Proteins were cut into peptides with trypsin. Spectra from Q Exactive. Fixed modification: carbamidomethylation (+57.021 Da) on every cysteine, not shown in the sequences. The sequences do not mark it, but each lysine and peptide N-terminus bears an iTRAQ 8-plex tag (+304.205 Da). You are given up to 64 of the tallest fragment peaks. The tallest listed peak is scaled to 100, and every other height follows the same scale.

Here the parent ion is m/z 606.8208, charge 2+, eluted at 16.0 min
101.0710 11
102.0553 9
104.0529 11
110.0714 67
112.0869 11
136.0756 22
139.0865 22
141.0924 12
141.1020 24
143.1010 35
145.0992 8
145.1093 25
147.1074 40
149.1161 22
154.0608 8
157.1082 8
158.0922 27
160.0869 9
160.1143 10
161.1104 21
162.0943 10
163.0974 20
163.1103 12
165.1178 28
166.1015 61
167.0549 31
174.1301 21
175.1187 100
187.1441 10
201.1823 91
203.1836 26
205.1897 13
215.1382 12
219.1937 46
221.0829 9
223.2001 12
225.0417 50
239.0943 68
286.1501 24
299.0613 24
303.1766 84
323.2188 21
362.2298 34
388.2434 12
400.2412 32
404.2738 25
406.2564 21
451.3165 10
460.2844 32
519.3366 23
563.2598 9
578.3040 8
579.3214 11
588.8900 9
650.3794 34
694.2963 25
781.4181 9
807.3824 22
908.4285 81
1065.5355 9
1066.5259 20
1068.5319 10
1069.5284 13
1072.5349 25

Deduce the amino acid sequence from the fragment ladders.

Since the precursor at m/z 606.8208 has charge 2+, its neutral mass is 1211.627 Da.

The y-ion series, read from the C-terminus, with a start of 19.018 (water plus a proton):
y1 175.1187: +156.1009 = R
y2 303.1766: +128.0579 = Q
y4 563.2598: +260.0832 = a gap, perhaps E + M
y5 694.2963: +131.0365 = M
y6 807.3824: +113.0861 = L/I
From the last y ion up to MH+: 405.25 = T with the terminal +304.21

Here is the b series, read from the N-terminus and starting from a proton (1.007):
b1 406.2564: +405.2491 = T with the terminal +304.21
b2 519.3366: +113.0802 = L/I
b3 650.3794: +131.0428 = M
b4 781.4181: +131.0387 = M
Subtracting water and the last b ion from MH+: 413.21 = a gap, not read here

Joining the ladders at b 781.4181 and y 303.1766: 129.05 = E

TLMMEQR is the matched peptide, and its calculated mass is 1211.631 Da. The mass differences alone cannot distinguish L from I.

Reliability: 99%
Identified fragments: 101.0710 (Imm-Q) | 102.0553 (Imm-E) | 104.0529 (Imm-M) | 112.0869 (Imm-R-NH3) | 157.1082 (y1-H2O) | 158.0922 (y1-NH3) | 175.1187 (y1) | 286.1501 (y2-NH3) | 303.1766 (y2) | 406.2564 (b1) | 519.3366 (b2) | 563.2598 (y4) | 650.3794 (b3) | 694.2963 (y5) | 781.4181 (b4) | 807.3824 (y6)